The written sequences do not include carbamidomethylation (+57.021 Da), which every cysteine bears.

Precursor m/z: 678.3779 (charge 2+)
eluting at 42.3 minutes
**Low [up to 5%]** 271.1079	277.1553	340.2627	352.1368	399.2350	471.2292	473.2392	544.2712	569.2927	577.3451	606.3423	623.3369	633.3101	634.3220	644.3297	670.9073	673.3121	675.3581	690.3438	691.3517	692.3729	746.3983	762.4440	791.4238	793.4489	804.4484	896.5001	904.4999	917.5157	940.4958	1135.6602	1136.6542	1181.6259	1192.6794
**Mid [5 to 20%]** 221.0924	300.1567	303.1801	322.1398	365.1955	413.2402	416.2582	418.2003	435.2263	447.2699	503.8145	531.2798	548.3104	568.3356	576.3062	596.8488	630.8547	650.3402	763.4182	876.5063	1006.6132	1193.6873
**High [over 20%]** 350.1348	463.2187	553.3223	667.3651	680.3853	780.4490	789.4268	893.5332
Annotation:
303.1801 y2
416.2582 y3
553.3223 y4
667.3651 y5
780.4490 y6
893.5332 y7
447.2699 y7++
1006.6132 y8
503.8145 y8++
1135.6602 y9
568.3356 y9++
1192.6794 y10
596.8488 y10++
221.0924 b2
350.1348 b3
463.2187 b4
576.3062 b5
940.4958 b8
1181.6259 b10
399.2350 y3-NH3
650.3402 y5-NH3
763.4182 y6-NH3
876.5063 y7-NH3
322.1398 a3
435.2263 a4
548.3104 a5
300.1567 int GEL
340.2627 int LII
365.1955 int INH
413.2402 int GELI
1136.6542 y9 M+1
1193.6873 y10 M+1
First choice: YGELIINHLQR
Estimated confidence: 0.99
PTMs: none
Chemical formula: C61H98N18O17
Calculated mass: 1354.7357 Da
Backbone bonds with an ion: 10 of 10
Residues the ladder does not order: none

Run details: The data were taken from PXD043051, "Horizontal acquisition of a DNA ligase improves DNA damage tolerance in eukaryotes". The sample originates from Adineta vaga. Sample details: material: whole animal soluble protein extract. Protease used: trypsin. MS/MS acquired on timsTOF Pro.